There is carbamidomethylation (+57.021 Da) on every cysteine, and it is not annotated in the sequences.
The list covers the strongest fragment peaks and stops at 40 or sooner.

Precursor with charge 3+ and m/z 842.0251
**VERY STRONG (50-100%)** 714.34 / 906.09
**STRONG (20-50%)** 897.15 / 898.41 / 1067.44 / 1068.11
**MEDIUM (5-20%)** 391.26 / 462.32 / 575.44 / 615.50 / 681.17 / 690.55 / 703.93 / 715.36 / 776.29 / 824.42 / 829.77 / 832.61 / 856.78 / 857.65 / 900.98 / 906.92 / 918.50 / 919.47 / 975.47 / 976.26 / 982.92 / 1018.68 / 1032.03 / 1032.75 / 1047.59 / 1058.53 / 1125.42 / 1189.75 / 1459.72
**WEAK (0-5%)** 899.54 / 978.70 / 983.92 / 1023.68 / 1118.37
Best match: RVEDDVPSPS[Phospho]DEAEDDLLADEK
Probability correct: 80%
Also possible: RVEDDVPS[Phospho]PSDEAEDDLLADEK 20%
Observed mass: 2523.053 Da
Peak assignments, taking the likeliest candidate:
391.26	y3
462.32	y4
575.44	y5
690.55	b13-H3PO4++
703.93	b12++
714.34	b6
715.36	b6 isotope
857.65	y15++
897.15	y16-H2O++
898.41	b8
899.54	b8 isotope
906.09	y16++
918.50	y8
975.47	b17++
982.92	b18-H3PO4++
1018.68	b19-H3PO4++
1032.03	b18++
1047.59	y9
1058.53	b19-H2O++
1067.44	b19++
1189.75	b21++
1459.72	b13-H2O

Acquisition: The sample: organism: Chlamydomonas reinhardtii; material: cells; genotype: wild type; medium: photoautotrophic, nitrogen-deficient, air with 5% CO2. Digest: trypsin. The measurements were made on LTQ Orbitrap. MS2 resolution: low (0.5 m/z tolerance).